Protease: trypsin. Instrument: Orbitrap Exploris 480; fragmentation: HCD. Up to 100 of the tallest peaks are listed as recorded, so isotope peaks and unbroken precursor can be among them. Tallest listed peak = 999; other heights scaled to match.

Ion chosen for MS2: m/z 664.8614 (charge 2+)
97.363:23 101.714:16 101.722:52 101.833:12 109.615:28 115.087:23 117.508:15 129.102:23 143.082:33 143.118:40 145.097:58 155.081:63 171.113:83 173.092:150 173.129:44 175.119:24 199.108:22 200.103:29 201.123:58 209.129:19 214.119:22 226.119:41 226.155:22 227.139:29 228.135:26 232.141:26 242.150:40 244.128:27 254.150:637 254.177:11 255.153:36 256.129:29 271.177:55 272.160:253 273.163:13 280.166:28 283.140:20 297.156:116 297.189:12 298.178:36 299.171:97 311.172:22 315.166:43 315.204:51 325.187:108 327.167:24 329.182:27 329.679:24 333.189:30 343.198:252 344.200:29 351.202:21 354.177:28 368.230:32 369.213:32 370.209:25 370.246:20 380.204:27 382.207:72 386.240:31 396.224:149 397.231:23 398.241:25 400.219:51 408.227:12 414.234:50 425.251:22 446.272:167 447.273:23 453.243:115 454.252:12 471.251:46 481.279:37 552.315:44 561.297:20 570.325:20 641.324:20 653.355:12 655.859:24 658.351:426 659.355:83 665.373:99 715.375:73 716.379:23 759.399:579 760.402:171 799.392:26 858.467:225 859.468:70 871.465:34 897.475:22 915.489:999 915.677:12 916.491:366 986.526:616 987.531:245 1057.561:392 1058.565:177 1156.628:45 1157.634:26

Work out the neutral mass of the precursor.
Result 1327.708 Da; calc: (m/z − 1.00728) × 2.

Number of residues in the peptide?
Length: 14 residues.

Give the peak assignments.
115.09: int AA-CO
143.08: int AA
143.12: int VA-CO
145.10: a2
155.08: b2-H2O
171.11: int VA
173.09: b2
173.13: int TV-CO
175.12: y1
199.11: int TP
200.10: int AAG
201.12: int TV
228.14: int AGV
232.14: y2
242.15: int VAA
254.15: b3-H2O
255.15: b3-H2O iso1
272.16: b3
273.16: b3 iso1
280.17: int VTP-H2O
298.18: int VTP
299.17: int VAAG
315.20: a4
325.19: b4-H2O
329.18: int AGVT
333.19: y3
343.20: b4
344.20: b4 iso1
380.20: y7^2
386.24: a5
396.22: b5-H2O
397.23: b5-H2O iso1
414.23: b5
446.27: y4
447.27: y4 iso1
453.24: b6-H2O
471.25: b6
552.32: b7-H2O
561.30: y5
570.33: b7
641.32: y6-NH3
653.36: b8-H2O
655.86: parent-H2O^2
658.35: y6
659.36: y6 iso1
759.40: y7
760.40: y7 iso1
858.47: y8
859.47: y8 iso1
897.48: y9-H2O
915.49: y9
916.49: y9 iso1
986.53: y10
987.53: y10 iso1
1057.56: y11
1058.57: y11 iso1
1156.63: y12
1157.63: y12 iso1

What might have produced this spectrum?
ATVAAGVTPDLTGR
Posterior probability: 0.99

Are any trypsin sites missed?
The peptide contains none.

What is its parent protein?
Alanine--tRNA ligase (alaS, A1AZL6), residues 821 to 834.